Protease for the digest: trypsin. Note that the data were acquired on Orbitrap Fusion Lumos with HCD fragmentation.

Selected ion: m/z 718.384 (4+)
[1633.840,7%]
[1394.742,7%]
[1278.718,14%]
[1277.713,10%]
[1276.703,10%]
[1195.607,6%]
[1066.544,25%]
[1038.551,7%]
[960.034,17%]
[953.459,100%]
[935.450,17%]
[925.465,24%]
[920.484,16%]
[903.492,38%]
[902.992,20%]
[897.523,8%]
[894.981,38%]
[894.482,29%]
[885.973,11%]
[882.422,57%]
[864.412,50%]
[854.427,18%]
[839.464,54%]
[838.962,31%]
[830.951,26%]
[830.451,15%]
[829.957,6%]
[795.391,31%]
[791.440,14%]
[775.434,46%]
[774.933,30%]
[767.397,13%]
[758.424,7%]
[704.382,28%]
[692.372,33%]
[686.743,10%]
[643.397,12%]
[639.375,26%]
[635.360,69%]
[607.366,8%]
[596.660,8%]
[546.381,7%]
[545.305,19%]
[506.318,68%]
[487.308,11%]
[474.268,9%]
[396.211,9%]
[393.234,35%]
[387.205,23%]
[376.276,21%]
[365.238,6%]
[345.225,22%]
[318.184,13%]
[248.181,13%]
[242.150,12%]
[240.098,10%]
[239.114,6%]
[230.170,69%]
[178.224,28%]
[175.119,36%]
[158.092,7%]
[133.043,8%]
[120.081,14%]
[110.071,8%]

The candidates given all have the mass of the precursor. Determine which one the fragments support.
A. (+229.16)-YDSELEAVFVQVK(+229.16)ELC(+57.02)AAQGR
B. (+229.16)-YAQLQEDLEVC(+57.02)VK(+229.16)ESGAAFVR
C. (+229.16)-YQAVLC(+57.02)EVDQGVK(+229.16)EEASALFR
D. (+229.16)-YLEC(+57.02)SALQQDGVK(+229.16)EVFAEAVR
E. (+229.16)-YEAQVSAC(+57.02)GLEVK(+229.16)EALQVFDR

Choice D, (+229.16)-YLEC(+57.02)SALQQDGVK(+229.16)EVFAEAVR. Matches among the b and y ions: 2 for A, 2 for B, 3 for C, 18 for D and 2 for E.

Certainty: very strong, 99%
Ion assignments: 120.081 imm F, 133.043 imm C(cam), 158.092 y1-NH3, 175.119 y1, 230.170 cleaved tag, 242.150 LQ internal, 318.184 VFA internal, 345.225 y3, 365.238 a1, 393.234 b1, 474.268 y4, 487.308 K(+229.16)E internal, 506.318 b2, 545.305 y5, 607.366 a3, 635.360 b3, 639.375 y9++, 643.397 GVK(+229.16)E internal, 692.372 y6, 767.397 a4, 774.933 y12++, 775.434 y12++ iso1, 791.440 y7, 795.391 b4, 829.957 y13-H2O++, 830.451 y13-NH3++, 830.951 y13-NH3++ iso1, 838.962 y13++, 839.464 y13++ iso1, 854.427 a5, 864.412 b5-H2O, 882.422 b5, 894.482 y14-NH3++, 894.981 y14-NH3++ iso1, 902.992 y14++, 903.492 y14++ iso1, 920.484 y8, 925.465 a6, 935.450 b6-H2O, 953.459 b6, 1038.551 a7, 1066.544 b7